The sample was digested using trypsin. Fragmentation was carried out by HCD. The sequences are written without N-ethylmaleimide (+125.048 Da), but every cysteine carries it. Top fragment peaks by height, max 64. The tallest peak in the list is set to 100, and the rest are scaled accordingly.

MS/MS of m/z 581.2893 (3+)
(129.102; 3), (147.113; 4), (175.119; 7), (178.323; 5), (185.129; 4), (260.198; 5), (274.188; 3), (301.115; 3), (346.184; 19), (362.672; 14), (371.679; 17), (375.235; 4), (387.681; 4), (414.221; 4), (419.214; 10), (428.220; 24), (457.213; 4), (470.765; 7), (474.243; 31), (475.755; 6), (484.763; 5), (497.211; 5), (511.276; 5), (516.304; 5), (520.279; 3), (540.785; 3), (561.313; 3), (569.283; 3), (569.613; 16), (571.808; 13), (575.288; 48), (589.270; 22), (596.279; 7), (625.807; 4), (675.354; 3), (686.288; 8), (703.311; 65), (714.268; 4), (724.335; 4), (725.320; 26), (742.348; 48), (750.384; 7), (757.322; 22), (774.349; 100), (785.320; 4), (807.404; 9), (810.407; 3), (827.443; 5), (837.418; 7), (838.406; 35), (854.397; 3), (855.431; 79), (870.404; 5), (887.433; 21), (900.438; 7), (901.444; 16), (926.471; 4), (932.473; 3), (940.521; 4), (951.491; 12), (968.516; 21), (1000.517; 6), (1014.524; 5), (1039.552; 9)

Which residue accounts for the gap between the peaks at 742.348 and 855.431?
The gap is 113.083, which matches leucine or isoleucine (L/I), residue mass 113.084.

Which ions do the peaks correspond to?
- y1 +R, 175.119
- y3 +GN, 346.184
- y4 +Q, 474.243
- y5 +D, 589.270
- y6 +N, 703.311
- y7 +A, 774.349
- y7^2+, 387.681
- y8 +I, 887.433
- y9 +I, 1000.517
- y13^2+, 750.384
- y14^2+ +N, 807.404
- b6, 742.348
- b6^2+, 371.679
- b7 +I, 855.431
- b7^2+, 428.220
- b8 +I, 968.516
- b8^2+, 484.763
- b9 +A, 1039.552
- b9^2+, 520.279
- y4-NH3, 457.213
- y6-NH3, 686.288
- y7-NH3, 757.322
- y8-NH3, 870.404
- b4-NH3, 497.211
- b5-NH3, 596.279
- b6-H2O, 724.335
- b6-NH3, 725.320
- b6-H2O^2+, 362.672
- b7-H2O, 837.418
- b7-NH3, 838.406
- b7-H2O^2+, 419.214
- b8-NH3, 951.491
- b8-H2O^2+, 475.755
- b9-H2O^2+, 511.276
- b11-H2O^2+, 625.807
- a7, 827.443
- a8, 940.521
- precursor-H2O^3+, 575.288
- int IA, 185.129
- int AND, 301.115

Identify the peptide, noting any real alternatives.
* QNDRVEIIANDQGNR (very strong)

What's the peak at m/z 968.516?
m/z 968.516, ion b8, the first 8 residues (QNDRVEII), charge 1+.

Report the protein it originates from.
non-chaperonin molecular chaperone ATPase (Rt10032_c01g0374, A0A511K7S9, Rhodotorula toruloides), residues 82 to 96; number of other genes with the same peptide: 6.

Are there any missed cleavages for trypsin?
1 in total, after R4.